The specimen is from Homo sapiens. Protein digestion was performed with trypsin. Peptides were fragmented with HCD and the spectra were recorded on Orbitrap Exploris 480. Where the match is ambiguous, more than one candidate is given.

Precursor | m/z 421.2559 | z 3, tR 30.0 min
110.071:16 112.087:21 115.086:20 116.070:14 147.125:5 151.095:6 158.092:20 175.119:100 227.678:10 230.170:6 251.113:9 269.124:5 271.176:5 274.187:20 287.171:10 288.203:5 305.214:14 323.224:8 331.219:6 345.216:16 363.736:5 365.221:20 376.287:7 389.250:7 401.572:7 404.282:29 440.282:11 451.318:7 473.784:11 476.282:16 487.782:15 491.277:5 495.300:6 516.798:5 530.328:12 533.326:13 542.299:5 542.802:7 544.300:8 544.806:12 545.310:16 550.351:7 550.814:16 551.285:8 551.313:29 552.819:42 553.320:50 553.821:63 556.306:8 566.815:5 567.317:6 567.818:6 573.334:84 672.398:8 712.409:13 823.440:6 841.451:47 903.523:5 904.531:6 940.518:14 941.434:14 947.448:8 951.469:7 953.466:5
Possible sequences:
* [TMTpro]-VERPSTLR | 99%
Mods: a TMTpro tag on the N-terminus | Molecular formula: C48[13C]7H97N15[15N]2O16 | Calculated mass: 1260.7475 Da | Mass error: -1.3 ppm | Bonds covered: 7 of 7 | From protein: Uncharacterized protein C1orf198 (C1orf198, Q9H425) | Species: Homo sapiens | Order not shown by the fragments: none
Labelled peaks:
175.119  y1
573.334  y5
841.451  y7-NH3
404.282  b1
112.087  Imm-R-NH3
365.221  y6^2+
158.092  y1-NH3
476.282  y4
345.216  b3^2+
487.782  b6^2+
305.214  intact tag
533.326  b2
712.409  y6-NH3
287.171  y5^2+
672.398  b3-NH3
556.306  y5-NH3
376.287  a1
389.250  y3
288.203  y2
271.176  y2-NH3